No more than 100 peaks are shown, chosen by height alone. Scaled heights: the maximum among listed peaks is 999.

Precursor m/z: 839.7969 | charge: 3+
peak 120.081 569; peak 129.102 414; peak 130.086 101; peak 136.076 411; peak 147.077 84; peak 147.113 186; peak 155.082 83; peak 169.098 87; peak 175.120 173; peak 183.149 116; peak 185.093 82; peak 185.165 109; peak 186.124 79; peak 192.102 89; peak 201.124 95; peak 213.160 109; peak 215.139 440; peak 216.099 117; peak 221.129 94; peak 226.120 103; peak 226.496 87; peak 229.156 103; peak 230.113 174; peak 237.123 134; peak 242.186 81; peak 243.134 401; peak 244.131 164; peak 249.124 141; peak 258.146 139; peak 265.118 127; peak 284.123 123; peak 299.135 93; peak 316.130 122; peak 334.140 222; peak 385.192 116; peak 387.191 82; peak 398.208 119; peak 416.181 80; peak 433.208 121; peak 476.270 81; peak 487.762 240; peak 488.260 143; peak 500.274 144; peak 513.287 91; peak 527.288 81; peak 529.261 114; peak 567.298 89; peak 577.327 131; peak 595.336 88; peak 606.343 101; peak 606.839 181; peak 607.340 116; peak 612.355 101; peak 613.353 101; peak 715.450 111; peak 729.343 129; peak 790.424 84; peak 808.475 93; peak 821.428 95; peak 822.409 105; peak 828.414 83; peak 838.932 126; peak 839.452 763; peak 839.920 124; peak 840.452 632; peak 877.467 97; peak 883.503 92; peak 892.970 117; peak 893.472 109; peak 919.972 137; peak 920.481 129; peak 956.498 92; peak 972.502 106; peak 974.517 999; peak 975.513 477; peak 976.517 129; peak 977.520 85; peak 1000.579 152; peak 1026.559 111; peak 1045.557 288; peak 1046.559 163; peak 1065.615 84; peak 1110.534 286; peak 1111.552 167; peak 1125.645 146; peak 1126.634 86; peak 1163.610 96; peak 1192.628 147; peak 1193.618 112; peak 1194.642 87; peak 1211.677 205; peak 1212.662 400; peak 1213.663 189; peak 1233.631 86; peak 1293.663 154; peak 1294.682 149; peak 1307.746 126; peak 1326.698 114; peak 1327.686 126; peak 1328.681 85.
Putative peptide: IETGVLKPGMVVTFAPSNVTTEVK
ID confidence: 99%
Not ruled out: none close
Mods: none; Elemental formula: C113H189N27O35S; Monoisotopic mass: 2516.3560 Da; Mass error: +5.1 ppm; Share of listed intensity explained: 41%; Bonds covered: 14 of 23
Matched peaks: y9 974.517 | imm. F 120.081 | y9 iso1 975.513 | a2 215.139 | y1-H2O 129.102 | b2 243.134 | y10 1045.557 | y9^2 487.762 | y1 147.113 | y10 iso1 1046.559 | y12 1293.663 | y11 1192.628 | b11 1125.645 | b5 500.274 | y9^2 iso1 488.260 | internal TGV 258.146 | y5 577.327 | y9 iso2 976.517 | b13-H2O 1307.746 | internal PSNV 398.208 | internal PGMV 385.192 | b10 1026.559 | y2-NH3 229.156 | b6 613.353 | y1-NH3 130.086 | y8 877.467 | internal PSN 299.135 | y9-H2O 956.498 | b6-H2O 595.336 | y9 iso3 977.520 | y7 790.424 | internal ETGV 387.191 | y4 476.270

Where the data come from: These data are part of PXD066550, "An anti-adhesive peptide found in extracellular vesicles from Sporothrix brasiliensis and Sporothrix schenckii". The sample comes from Sporothrix sp. Protease for the digest: trypsin. Recorded with HCD fragmentation (instrument: Orbitrap Exploris 480).